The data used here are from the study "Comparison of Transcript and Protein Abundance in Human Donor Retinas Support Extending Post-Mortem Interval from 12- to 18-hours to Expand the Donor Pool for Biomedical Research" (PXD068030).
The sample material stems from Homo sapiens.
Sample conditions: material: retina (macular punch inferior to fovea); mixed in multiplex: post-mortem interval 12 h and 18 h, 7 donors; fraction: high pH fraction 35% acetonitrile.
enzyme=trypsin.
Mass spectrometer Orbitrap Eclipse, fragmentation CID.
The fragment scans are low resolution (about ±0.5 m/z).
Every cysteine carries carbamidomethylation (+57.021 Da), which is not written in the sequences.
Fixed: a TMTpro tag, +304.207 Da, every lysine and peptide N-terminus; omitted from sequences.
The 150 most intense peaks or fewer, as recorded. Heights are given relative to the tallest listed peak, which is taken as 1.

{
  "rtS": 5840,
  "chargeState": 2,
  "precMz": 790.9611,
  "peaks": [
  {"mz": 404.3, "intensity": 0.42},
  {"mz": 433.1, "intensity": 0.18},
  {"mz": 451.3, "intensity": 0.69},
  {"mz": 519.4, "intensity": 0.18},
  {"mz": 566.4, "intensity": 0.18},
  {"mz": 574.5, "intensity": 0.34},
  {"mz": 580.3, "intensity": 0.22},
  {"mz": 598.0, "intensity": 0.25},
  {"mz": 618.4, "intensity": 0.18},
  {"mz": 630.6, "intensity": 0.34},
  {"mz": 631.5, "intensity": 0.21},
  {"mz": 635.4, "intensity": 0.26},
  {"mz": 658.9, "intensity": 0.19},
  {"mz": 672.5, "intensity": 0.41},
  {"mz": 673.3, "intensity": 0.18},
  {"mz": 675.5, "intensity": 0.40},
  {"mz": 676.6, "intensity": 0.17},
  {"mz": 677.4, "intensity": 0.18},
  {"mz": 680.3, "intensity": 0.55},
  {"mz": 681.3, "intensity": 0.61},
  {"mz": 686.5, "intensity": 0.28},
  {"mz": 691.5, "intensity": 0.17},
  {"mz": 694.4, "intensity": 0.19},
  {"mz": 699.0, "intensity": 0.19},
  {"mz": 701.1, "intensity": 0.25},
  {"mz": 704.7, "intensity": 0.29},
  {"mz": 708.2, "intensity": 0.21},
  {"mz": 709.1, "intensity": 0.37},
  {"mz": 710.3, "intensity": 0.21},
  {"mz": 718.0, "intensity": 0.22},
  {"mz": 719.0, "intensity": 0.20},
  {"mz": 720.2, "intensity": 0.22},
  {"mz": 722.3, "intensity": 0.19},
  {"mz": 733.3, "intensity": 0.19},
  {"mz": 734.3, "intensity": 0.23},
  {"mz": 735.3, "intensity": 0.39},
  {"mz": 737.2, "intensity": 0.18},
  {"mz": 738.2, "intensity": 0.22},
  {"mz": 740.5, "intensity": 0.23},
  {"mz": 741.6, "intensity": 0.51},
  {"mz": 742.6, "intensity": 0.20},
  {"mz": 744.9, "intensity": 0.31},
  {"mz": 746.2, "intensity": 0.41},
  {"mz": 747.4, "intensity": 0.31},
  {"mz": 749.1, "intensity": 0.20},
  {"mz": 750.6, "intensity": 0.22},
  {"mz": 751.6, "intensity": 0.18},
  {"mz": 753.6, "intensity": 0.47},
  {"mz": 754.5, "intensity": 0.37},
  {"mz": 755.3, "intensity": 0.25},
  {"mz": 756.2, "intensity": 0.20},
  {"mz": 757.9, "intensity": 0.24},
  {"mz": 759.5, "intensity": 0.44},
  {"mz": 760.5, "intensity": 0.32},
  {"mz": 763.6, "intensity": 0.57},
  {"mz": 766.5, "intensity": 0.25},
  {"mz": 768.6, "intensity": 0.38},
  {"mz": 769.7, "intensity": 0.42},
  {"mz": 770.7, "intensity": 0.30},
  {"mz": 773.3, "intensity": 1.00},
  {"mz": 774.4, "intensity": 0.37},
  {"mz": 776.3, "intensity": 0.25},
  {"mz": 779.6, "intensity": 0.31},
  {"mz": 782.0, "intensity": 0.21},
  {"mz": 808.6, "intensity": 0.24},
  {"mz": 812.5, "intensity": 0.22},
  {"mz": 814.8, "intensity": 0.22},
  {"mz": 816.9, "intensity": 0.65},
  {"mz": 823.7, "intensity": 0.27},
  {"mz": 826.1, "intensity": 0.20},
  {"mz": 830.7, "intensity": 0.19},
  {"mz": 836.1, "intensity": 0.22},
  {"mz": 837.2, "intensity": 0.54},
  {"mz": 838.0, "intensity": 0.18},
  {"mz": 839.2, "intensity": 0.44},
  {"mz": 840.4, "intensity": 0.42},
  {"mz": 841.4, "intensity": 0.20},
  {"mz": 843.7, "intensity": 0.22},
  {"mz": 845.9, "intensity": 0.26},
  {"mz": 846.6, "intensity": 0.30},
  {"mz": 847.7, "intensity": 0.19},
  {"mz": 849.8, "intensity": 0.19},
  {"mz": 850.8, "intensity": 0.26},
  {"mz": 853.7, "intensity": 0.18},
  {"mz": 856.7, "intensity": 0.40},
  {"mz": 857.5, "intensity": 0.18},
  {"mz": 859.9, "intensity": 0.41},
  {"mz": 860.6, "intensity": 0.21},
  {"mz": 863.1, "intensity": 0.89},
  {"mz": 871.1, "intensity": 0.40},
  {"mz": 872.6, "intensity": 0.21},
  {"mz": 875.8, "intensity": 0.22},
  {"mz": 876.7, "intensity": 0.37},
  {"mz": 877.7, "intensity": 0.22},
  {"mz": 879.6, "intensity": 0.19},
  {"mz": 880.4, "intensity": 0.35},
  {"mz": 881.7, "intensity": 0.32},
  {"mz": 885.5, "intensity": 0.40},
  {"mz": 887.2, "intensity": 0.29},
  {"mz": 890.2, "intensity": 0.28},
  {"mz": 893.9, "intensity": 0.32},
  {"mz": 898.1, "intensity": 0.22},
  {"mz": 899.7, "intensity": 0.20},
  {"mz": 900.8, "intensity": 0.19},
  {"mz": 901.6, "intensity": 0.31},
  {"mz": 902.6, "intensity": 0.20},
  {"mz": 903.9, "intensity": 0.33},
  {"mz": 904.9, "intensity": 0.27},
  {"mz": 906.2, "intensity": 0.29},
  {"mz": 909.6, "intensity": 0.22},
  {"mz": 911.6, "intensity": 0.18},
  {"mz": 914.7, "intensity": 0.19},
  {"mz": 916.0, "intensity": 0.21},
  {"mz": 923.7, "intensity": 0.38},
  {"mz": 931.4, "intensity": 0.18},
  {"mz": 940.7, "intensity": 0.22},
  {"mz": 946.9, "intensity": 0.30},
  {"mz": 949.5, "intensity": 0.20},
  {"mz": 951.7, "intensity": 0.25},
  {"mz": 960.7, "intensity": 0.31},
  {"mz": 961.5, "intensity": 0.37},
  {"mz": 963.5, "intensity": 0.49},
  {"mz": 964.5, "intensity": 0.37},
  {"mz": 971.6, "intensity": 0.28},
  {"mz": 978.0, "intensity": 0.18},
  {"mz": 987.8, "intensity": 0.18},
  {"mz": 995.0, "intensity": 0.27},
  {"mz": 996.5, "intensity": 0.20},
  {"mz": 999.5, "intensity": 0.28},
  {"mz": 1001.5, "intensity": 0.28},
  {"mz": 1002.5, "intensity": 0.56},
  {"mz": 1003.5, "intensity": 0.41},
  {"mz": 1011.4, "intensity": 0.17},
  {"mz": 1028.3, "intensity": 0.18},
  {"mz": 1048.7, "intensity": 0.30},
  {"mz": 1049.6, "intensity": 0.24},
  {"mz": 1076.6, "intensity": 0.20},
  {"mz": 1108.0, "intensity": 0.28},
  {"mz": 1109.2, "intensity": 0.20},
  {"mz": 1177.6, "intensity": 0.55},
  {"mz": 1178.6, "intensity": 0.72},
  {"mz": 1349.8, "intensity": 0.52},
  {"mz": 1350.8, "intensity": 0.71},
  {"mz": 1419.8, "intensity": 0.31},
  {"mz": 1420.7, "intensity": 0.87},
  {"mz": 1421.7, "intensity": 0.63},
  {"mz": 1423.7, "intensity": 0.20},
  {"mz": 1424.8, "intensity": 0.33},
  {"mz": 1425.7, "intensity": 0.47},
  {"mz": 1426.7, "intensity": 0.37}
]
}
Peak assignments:
680.3	y5
963.5	y8 +GLL
1076.6	y9 +I
1177.6	y10 +T
404.3	b1 +V
618.4	b3 +TI
675.5	b4 +G
901.6	b6 +LL
1048.7	b7 +F
1349.8	b9 +WD
776.3	y6-NH3
782.0	precursor-H2O++
676.6	b4 13C
902.6	b6 13C
964.5	y8 13C
1049.6	b7 13C
Match: VTIGLLFWDGR, 90%
Calculated monoisotopic mass: 1579.9047 Da
Cleavages seen: 7 of 10
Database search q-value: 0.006
Protein: Inter-alpha-trypsin inhibitor heavy chain H4 (ITIH4, Q14624)
Location: 843-853
Species: Homo sapiens
Observed mass: 1579.908 Da